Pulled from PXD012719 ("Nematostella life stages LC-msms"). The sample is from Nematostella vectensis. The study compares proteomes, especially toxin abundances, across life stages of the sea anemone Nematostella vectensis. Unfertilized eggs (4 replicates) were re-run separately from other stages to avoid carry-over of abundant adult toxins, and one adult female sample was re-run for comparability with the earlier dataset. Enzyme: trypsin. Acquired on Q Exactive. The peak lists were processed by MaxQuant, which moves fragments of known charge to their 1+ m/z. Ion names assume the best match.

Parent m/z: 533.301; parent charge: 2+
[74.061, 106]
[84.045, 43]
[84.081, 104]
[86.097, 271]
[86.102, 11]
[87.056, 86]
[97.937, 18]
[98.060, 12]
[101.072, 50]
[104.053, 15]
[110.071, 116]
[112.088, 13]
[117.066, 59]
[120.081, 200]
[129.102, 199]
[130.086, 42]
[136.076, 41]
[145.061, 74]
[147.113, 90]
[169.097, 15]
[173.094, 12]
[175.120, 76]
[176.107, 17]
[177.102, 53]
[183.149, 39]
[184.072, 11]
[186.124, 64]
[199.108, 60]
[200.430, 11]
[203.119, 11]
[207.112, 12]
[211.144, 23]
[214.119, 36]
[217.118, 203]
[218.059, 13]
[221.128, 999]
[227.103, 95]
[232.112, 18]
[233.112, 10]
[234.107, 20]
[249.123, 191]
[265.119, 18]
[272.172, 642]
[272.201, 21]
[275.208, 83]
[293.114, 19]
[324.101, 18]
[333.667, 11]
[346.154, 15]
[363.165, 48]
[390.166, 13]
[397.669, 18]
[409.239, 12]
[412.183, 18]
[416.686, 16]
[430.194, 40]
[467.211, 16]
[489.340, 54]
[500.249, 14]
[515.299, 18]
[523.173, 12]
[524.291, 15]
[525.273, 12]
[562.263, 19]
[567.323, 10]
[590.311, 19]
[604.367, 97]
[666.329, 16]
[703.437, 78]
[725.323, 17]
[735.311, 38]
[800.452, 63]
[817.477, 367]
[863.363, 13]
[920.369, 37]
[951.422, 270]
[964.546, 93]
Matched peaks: 147.113 y1 | 275.208 y2 | 489.340 y4 | 604.367 y5 | 703.437 y6 | 817.477 y7 | 409.239 y7++ | 964.546 y8 | 249.123 b2 | 363.165 b3 | 129.102 y1-H2O | 130.086 y1-NH3 | 800.452 y7-NH3 | 74.061 a1 | 221.128 a2 | 524.291 p-H2O++ | 186.124 int NV-CO | 214.119 int NV | 430.194 int NVDT | 84.081 K-NH3 immonium | 86.097 L/I immonium | 87.056 N immonium | 120.081 F immonium
Candidate: TFNVDTIKK
P(correct): 0.99
Modifications: none; Molecular formula: C48H80N12O15; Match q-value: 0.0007; Protein: CLIC N-terminal domain-containing protein (NEMVEDRAFT_v1g242968, A7S5C0); Protein's organism: Nematostella vectensis